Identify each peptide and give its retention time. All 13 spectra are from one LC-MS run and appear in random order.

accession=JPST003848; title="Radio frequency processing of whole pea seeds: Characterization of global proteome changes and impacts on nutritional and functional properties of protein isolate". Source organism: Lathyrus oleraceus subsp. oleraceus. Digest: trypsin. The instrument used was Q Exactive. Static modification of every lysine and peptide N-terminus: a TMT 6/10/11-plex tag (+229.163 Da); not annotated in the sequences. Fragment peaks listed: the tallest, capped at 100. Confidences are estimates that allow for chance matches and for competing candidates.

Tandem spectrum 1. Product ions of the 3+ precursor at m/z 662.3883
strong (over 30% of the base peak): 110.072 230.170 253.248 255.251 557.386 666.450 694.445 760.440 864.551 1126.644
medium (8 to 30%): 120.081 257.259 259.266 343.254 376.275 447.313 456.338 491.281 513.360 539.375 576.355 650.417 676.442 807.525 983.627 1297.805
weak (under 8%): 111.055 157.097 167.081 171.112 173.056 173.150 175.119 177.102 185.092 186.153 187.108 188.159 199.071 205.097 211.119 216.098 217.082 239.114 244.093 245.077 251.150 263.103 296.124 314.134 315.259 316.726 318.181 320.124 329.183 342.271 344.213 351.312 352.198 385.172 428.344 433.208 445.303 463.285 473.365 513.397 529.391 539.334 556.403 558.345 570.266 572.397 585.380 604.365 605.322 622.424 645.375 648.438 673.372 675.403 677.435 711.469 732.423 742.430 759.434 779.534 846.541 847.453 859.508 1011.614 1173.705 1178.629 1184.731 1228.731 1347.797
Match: LLTHLGFDVPSEAK
Match confidence: 0.99
Explained peaks: b4 (694.45); b3 (557.39); y5 (760.44); a4 (666.45); immonium H (110.07); b8 (1126.64); intact tag (230.17); b6 (864.55); b2 (456.34); y2 (447.31); y1 (376.28); b3-H2O (539.38); b1 (343.25); y3 (576.36); b5 (807.53); a7 (983.63); immonium F (120.08); a1 (315.26); internal LGFD (433.21); a3 (529.39); internal GFD (320.12); a5 (779.53); internal PS (185.09); y6 (859.51); y5-H2O (742.43); b7 (1011.61); internal PS-CO (157.10); internal FD (263.10); y3-H2O (558.35); y4-H2O (645.38); internal LG (171.11); a2 (428.34); internal PS-H2O (167.08); internal GF (205.10); internal PSE-H2O (296.12); internal LTH (352.20); internal HL (251.15); internal GF-CO (177.10); y9 (1178.63); internal PSE (314.13); b6-H2O (846.54); internal TH-CO (211.12); internal LGF (318.18); internal TH (239.11); internal PSEA (385.17); internal SE-H2O (199.07); internal SE (217.08)
Recorded at 64.4 min

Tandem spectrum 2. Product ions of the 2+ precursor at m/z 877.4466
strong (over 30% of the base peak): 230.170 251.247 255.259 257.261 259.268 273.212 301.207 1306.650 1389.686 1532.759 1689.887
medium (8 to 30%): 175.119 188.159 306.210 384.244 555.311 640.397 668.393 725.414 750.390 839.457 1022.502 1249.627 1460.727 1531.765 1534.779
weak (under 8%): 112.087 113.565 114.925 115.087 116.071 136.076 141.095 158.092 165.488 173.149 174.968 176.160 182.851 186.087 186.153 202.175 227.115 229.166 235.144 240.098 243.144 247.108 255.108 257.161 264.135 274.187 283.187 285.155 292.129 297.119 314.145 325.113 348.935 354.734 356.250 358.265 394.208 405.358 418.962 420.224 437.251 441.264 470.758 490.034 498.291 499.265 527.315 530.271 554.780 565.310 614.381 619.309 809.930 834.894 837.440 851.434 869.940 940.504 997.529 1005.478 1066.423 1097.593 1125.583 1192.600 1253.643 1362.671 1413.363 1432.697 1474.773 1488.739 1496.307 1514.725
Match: AM[Oxidation]GGGIGNTGQQYVR
Match confidence: 0.99
Explained peaks: intact tag (230.17); y13 (1306.65); a1 (273.21); b1 (301.21); y14-CH4SO (1389.69); y1 (175.12); y6 (750.39); b5-CH4SO (555.31); b8-CH4SO (839.46); y12 (1249.63); y9 (1022.50); b6-CH4SO (668.39); b7-CH4SO (725.41); b2-CH4SO (384.24); y11 (1192.60); y2-NH3 (257.16); b10-CH4SO (997.53); immonium Y (136.08); y1-NH3 (158.09); y2 (274.19); b12-CH4SO (1253.64); y4 (565.31); y3 (437.25); y9-NH3 (1005.48); b4-CH4SO (498.29); y3-NH3 (420.22); b11-CH4SO (1125.58); internal GQQ (314.15); b9-CH4SO (940.50); y7 (851.43); b3-CH4SO (441.26); b5 (619.31); internal IGN (285.16); immonium R-NH3 (112.09)
Recorded at 33.8 min

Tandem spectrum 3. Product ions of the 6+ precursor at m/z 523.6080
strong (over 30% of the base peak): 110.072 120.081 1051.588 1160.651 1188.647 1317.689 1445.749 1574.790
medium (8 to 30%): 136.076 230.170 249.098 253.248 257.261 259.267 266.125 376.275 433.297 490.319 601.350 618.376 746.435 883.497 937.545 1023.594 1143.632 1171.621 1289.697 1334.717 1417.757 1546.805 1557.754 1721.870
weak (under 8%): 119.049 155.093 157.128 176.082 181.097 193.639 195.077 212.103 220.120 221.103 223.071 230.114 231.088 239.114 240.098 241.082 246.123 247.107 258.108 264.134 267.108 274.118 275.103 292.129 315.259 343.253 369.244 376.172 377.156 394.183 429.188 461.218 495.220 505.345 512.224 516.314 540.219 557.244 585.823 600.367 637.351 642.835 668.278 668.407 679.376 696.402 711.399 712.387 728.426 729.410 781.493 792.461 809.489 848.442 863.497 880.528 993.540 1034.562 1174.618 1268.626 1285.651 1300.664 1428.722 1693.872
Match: RFYLAGNHEQEFLQYQHQQGGK
Match confidence: 0.99
Explained peaks: b7 (1051.59); b9 (1317.69); b10 (1445.75); immonium H (110.07); b8 (1188.65); a8 (1160.65); b11 (1574.79); immonium F (120.08); y3 (490.32); b8-NH3 (1171.62); a9 (1289.70); immonium Y (136.08); a7 (1023.59); y1 (376.28); intact tag (230.17); y2 (433.30); y4 (618.38); b6 (937.55); b11-NH3 (1557.75); y4-NH3 (601.35); internal HE-H2O (249.10); b12 (1721.87); y6 (883.50); y5 (746.44); a11 (1546.81); a10 (1417.76); internal QH (266.13); y5-NH3 (729.41); y9-NH3 (1285.65); internal EQ-H2O (240.10); a4 (781.49); b3-NH3 (679.38); b9-NH3 (1300.66); y8 (1174.62); internal EQ (258.11); a2 (505.35); b3 (696.40); internal QYQH (557.24); b10-NH3 (1428.72); internal YQH (429.19); b2-NH3 (516.31); a3 (668.41); b4-NH3 (792.46); b7-NH3 (1034.56); a12 (1693.87); internal QHQ (394.18); b8-H2O++ (585.82); internal QY (292.13); y4-H2O (600.37); b4 (809.49); b5-NH3 (863.50); b5 (880.53); internal HE-CO (239.11); internal EQ-CO (230.11); internal QY-CO (264.13); b1++ (193.64); internal HE (267.11)
Recorded at 44.1 min

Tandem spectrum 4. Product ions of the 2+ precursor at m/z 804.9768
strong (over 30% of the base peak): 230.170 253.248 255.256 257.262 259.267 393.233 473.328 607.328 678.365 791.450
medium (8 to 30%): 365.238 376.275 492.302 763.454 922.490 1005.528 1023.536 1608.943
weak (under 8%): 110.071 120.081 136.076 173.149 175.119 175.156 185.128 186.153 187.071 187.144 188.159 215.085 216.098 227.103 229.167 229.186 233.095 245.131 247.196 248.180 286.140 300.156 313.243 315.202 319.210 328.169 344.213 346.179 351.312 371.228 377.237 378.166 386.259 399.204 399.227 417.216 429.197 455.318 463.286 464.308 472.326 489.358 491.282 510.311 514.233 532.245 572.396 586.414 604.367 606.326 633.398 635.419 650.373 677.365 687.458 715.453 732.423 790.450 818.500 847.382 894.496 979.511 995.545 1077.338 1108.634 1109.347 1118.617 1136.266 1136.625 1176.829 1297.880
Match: YVDAIMTIPK
Match confidence: 0.99
Explained peaks: y2 (473.33); intact tag (230.17); b3 (607.33); b4 (678.37); b5 (791.45); b1 (393.23); b6 (922.49); y1 (376.28); a1 (365.24); b7-H2O (1005.53); b2 (492.30); b7 (1023.54); a5 (763.45); precursor (1608.94); a2 (464.31); y3 (586.41); a4 (650.37); y4 (687.46); a7 (995.55); b8-H2O (1118.62); y5 (818.50); internal VDA (286.14); internal DAI (300.16); immonium Y (136.08); b8 (1136.63); internal MT-H2O (215.09); internal IMT-H2O (328.17); internal AI (185.13); a6 (894.50); internal IM (245.13); internal AIMT (417.22); y2-H2O (455.32); internal MT (233.10); internal IMT (346.18); internal DA (187.07)
Recorded at 67.4 min

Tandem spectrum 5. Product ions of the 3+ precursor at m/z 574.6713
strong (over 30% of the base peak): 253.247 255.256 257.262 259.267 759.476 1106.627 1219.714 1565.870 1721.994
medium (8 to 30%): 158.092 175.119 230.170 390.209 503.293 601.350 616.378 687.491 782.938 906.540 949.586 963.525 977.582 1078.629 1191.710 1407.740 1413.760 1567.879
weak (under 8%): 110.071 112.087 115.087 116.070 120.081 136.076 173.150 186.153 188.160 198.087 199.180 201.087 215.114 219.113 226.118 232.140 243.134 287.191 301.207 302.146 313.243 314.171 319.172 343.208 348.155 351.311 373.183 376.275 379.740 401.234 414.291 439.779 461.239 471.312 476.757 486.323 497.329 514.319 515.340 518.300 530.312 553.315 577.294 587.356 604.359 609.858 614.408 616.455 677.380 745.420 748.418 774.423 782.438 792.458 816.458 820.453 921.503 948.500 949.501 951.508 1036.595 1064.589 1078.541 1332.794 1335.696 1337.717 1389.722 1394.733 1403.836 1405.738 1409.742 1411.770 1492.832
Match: GKDFAELIASGR
Match confidence: 0.99
Explained peaks: b6 (1106.63); b3 (759.48); precursor (1721.99); b7 (1219.71); y9 (963.53); intact tag (230.17); a6 (1078.63); b5 (977.58); y1 (175.12); y6 (616.38); b4 (906.54); y1-NH3 (158.09); a5 (949.59); a7 (1191.71); y5 (503.29); b7-H2O++ (601.35); y4 (390.21); y7 (745.42); y8 (816.46); b8 (1332.79); a2 (616.46); immonium R-NH3 (112.09); y3-NH3 (302.15); y2 (232.14); y2-NH3 (215.11); y3 (319.17); internal FAE (348.16); immonium F (120.08); y4-NH3 (373.18); internal AEL (314.17); b9 (1403.84); internal FAEL (461.24); b1 (287.19)
Recorded at 53.3 min

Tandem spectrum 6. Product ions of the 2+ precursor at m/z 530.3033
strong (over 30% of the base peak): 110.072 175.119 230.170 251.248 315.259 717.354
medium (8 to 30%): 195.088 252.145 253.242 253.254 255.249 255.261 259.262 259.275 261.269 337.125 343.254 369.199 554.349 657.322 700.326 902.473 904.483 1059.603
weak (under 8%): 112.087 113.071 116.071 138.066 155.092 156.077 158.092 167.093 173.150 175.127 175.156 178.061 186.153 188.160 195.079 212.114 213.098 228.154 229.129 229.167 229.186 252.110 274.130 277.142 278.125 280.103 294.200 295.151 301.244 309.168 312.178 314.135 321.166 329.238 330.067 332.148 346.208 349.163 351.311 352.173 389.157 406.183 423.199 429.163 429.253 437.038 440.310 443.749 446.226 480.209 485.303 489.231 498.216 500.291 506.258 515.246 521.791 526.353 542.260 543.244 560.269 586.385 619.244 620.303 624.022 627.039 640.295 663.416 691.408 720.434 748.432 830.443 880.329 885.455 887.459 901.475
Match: LPNHGHR
Match confidence: 0.99
Explained peaks: intact tag (230.17); y6 (717.35); y1 (175.12); immonium H (110.07); a1 (315.26); b1 (343.25); precursor (1059.60); b3 (554.35); y3 (369.20); y6-NH3 (700.33); internal PNHGH (543.24); b5 (748.43); y2-NH3 (295.15); y4 (506.26); internal PNH (349.16); internal PNHG (406.18); y1-NH3 (158.09); y3-NH3 (352.17); y4-NH3 (489.23); a4 (663.42); b4 (691.41); a3 (526.35); y2 (312.18); a5 (720.43); precursor-NH3++ (521.79); y5 (620.30); b2 (440.31); internal HGH (332.15); b4++ (346.21); immonium R-NH3 (112.09)
Recorded at 3.6 min

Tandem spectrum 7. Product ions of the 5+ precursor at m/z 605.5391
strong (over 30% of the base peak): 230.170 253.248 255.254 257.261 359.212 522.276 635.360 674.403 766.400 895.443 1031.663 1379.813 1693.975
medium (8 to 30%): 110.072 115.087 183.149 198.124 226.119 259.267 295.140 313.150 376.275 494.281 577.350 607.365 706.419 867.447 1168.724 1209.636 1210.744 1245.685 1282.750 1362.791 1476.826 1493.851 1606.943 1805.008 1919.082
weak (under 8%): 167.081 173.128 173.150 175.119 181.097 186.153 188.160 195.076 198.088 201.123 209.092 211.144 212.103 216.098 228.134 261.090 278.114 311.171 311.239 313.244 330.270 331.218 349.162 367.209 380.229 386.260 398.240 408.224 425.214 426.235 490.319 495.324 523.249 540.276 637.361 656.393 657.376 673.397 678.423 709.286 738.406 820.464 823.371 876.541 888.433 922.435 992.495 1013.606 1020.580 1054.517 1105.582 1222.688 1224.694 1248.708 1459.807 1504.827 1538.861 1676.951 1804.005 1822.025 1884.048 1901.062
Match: EYLMEPLPQSINPNHKPSNK
Match confidence: 0.99
Explained peaks: b3 (635.36); y4 (674.40); y8 (1379.81); b5 (895.44); intact tag (230.17); b2 (522.28); b4 (766.40); y5 (1031.66); b1 (359.21); y11 (1693.98); y6 (1168.72); internal PQ (226.12); y9 (1493.85); y13 (1919.08); internal PL-CO (183.15); a3 (607.37); internal PQS (313.15); y1 (376.28); internal PNHK (706.42); a2 (494.28); y12-NH3 (1805.01); a5 (867.45); y8-NH3 (1362.79); internal PQS-H2O (295.14); y3 (577.35); immonium H (110.07); y9-NH3 (1476.83); internal PQ-CO (198.12); y10 (1606.94); a1 (331.22); y2 (490.32); internal SI-CO (173.13); internal ME (261.09); internal PQSIN (540.28); a4 (738.41); y13-H2O (1901.06); internal PL (211.14); internal HK (495.32); b6 (992.50); internal NP (212.10); y11-NH3 (1676.95); internal LPQS (426.24); internal SI (201.12); internal QS (216.10); internal PNH (349.16); y4-H2O (656.39); y4-NH3 (657.38); y12 (1822.03); internal IN (228.13); internal QS-H2O (198.09); b7 (1105.58)
Recorded at 52.3 min

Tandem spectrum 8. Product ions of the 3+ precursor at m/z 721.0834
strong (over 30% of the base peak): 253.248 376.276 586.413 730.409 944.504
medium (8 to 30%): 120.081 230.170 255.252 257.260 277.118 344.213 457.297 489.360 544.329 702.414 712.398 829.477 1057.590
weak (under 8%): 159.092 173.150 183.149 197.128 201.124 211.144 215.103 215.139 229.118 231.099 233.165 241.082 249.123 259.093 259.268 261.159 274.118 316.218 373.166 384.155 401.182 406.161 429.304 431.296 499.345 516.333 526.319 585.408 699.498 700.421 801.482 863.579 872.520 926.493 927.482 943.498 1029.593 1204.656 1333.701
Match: NLSWVDIFEEIPIK
Match confidence: 0.99
Explained peaks: b6 (944.50); y3 (586.41); y1 (376.28); b4 (730.41); immonium F (120.08); b3 (544.33); y2 (489.36); intact tag (230.17); b7 (1057.59); b5 (829.48); b2 (457.30); internal FE (277.12); b1 (344.21); b4-H2O (712.40); a4 (702.41); internal FE-CO (249.12); b3-H2O (526.32); internal IP-CO (183.15); immonium W (159.09); internal EE (259.09); internal VD (215.10); y4 (699.50); a2 (429.30); internal EE-H2O (241.08); internal LS (201.12); internal WVD (401.18); internal FEE (406.16); a7 (1029.59); b6-NH3 (927.48); a3 (516.33); b8 (1204.66); internal DI (229.12); a1 (316.22); internal IF-CO (233.17); internal IP (211.14); internal EE-CO (231.10); b9 (1333.70); internal IF (261.16); a5 (801.48); internal SW (274.12); b6-H2O (926.49)
Recorded at 98.4 min

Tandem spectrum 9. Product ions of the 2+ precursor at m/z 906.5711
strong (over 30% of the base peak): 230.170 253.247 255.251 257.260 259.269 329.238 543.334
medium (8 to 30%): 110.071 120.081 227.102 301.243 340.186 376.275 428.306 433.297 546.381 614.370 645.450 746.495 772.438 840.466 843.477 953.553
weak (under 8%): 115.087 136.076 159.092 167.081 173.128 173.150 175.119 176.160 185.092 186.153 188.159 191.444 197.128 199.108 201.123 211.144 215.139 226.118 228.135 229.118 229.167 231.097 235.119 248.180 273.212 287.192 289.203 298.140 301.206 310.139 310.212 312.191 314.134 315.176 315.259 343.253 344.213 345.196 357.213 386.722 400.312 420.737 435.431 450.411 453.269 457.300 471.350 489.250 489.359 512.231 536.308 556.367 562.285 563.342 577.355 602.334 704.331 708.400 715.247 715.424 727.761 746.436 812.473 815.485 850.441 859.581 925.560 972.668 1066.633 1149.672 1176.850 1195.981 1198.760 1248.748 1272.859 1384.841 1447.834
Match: VVDAPEILTVIGK
Match confidence: 0.99
Explained peaks: b3 (543.33); intact tag (230.17); b1 (329.24); y2 (433.30); b6 (840.47); a1 (301.24); b4 (614.37); y3 (546.38); y1 (376.28); y5 (746.50); internal PEI (340.19); b2 (428.31); b7 (953.55); y4 (645.45); y9 (1198.76); y6 (859.58); b9-H2O (1149.67); y7 (972.67); b8 (1066.63); a6 (812.47); a2 (400.31); b10-H2O (1248.75); internal PEIL (453.27); internal APE (298.14); a7 (925.56)
Recorded at 82.0 min

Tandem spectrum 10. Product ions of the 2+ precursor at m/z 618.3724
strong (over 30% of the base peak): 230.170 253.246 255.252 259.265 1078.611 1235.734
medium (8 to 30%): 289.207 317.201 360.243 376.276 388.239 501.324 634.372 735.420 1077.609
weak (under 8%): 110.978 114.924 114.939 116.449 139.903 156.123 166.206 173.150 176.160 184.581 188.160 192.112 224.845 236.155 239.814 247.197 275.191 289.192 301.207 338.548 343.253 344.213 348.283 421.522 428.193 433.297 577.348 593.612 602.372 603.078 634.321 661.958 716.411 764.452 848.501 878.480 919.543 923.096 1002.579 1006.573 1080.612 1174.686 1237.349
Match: SALTGGSGK
Match confidence: 0.99
Explained peaks: precursor (1235.73); intact tag (230.17); b2 (388.24); b3 (501.32); b1 (317.20); y5 (634.37); a2 (360.24); y1 (376.28); y6 (735.42); a1 (289.21); y7 (848.50); b6 (716.41); y2 (433.30); y4 (577.35); y8 (919.54); b4 (602.37)
Recorded at 30.3 min

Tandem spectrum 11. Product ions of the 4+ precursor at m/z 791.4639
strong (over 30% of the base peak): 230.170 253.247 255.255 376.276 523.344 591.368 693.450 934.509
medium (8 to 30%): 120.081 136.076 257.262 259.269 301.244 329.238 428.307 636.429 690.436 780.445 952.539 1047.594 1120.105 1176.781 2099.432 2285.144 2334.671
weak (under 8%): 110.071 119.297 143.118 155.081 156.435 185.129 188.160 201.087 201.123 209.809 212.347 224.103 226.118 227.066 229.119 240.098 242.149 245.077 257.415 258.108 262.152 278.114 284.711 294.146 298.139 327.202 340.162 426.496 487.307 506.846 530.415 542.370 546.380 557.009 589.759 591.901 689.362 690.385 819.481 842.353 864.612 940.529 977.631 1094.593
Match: VVYVEDIAEGLEKGPEALVGIFK
Match confidence: 0.99
Explained peaks: b6 (934.51); y2 (523.34); intact tag (230.17); y4 (693.45); y1 (376.28); b3 (591.37); immonium F (120.08); b4 (690.44); b2 (428.31); b1 (329.24); b7 (1047.59); immonium Y (136.08); y3 (636.43); b13++ (952.54); a1 (301.24); internal EK (487.31); internal VE-CO (201.12); internal ED (245.08); b5 (819.48); internal ED-H2O (227.07); internal GP (155.08); internal PEA (298.14); internal VE (229.12); internal IA (185.13); internal AE (201.09); internal AEG (258.11); internal AEG-H2O (240.10)
Recorded at 100.4 min

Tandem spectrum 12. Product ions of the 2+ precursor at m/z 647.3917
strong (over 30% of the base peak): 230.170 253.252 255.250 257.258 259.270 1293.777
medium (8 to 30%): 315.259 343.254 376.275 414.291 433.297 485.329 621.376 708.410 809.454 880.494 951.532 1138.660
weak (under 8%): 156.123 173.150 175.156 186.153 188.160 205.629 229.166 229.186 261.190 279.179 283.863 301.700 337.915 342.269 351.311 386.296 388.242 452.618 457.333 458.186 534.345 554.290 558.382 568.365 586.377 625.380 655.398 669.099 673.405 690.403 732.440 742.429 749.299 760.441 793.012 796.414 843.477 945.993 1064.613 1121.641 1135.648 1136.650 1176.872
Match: IAATSSTGK
Match confidence: 0.99
Explained peaks: intact tag (230.17); precursor (1293.78); b2 (414.29); b1 (343.25); a1 (315.26); y8 (951.53); b3 (485.33); y7 (880.49); y2 (433.30); y6 (809.45); y5 (708.41); y1 (376.28); y4 (621.38); y3 (534.35); b4 (586.38); a3 (457.33); b7-H2O (843.48); a2 (386.30); a4 (558.38); b5 (673.41); b6 (760.44); b5-H2O (655.40); b6-H2O (742.43); a6 (732.44); y5-H2O (690.40); b4-H2O (568.37)
Recorded at 32.5 min

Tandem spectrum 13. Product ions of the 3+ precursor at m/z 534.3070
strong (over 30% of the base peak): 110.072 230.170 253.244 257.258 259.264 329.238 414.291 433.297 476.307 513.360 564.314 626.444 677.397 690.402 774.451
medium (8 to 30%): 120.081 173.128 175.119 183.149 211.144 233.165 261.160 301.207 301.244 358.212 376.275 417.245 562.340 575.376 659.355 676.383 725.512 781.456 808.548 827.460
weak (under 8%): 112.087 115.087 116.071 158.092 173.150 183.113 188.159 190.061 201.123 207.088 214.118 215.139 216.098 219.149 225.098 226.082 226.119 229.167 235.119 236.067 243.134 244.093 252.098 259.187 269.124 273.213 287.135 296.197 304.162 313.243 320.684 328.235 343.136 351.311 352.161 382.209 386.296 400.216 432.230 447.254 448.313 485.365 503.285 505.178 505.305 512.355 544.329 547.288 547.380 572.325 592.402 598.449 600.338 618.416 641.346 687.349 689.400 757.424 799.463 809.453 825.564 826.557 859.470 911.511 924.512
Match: VFVDHPLFLER
Match confidence: 0.99
Explained peaks: b4 (690.40); immonium H (110.07); intact tag (230.17); y6 (774.45); y4 (564.31); b2 (476.31); y5 (677.40); b1 (329.24); internal PL-CO (183.15); y1 (175.12); internal PL (211.14); a1 (301.24); b5 (827.46); b3 (575.38); internal PLF (358.21); internal LF-CO (233.17); immonium F (120.08); internal LF (261.16); y3 (417.25); y2-NH3 (287.14); a3 (547.38); a2 (448.31); y4-NH3 (547.29); y2 (304.16); y3-NH3 (400.22); y1-NH3 (158.09); a5 (799.46); internal LE (243.13); y6-NH3 (757.42); y7 (911.51); b5-H2O (809.45); immonium R-NH3 (112.09); internal HP (235.12); y7-H2O++ (447.25); internal VDH (352.16); internal LE-CO (215.14); b6 (924.51); internal PLFLE (600.34); internal LFLE (503.29)
Apparently also in the isolation window: AIVIVTVNEGK [z=3] - y1 (376.28); b2 (414.29); y2 (433.30); b3 (513.36); y3 (562.34); b4 (626.44); y4 (676.38); b5 (725.51); b6 (826.56)
Recorded at 60.4 min